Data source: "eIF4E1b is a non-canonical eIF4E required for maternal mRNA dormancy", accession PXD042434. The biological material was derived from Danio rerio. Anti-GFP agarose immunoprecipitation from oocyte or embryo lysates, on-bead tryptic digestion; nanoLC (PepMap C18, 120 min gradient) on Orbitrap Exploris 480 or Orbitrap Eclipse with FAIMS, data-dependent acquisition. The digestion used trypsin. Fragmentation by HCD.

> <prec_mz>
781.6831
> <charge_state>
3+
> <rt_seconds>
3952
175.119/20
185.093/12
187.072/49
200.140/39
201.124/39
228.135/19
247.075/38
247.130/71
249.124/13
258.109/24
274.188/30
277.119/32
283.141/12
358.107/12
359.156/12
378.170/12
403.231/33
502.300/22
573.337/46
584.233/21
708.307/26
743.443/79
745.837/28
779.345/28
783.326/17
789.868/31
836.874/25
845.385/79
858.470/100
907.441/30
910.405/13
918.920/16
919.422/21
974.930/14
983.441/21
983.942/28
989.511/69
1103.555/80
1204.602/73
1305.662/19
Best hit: NINNHDAKPGQGEDAQFEMDI, probability 90%
PTMs: none | Calculated mass: 2342.0233 Da | Error: +1.8 ppm | Intensity explained: 37% | Backbone bonds with an ion: 9 of 20 | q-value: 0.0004 | Protein: Eukaryotic translation initiation factor 4E-binding protein 2 (eif4ebp2, Q6NYL2) | Peptide ends: one end was not made by the enzyme
What each peak is: {"a2+": 200.140, "b2+": 228.135, "y2+": 247.130, "PGQ internal": 283.141, "y3+": 378.170, "PGQGED internal": 584.233, "b6+": 708.307, "b14++": 745.837, "b7+": 779.345, "b16-NH3++": 836.874, "b16++": 845.385, "b8+": 907.441, "b17-NH3++": 910.405, "b17++": 918.920, "b17++ isotope": 919.422, "b18-NH3++": 974.930, "b18++": 983.441, "b18++ isotope": 983.942}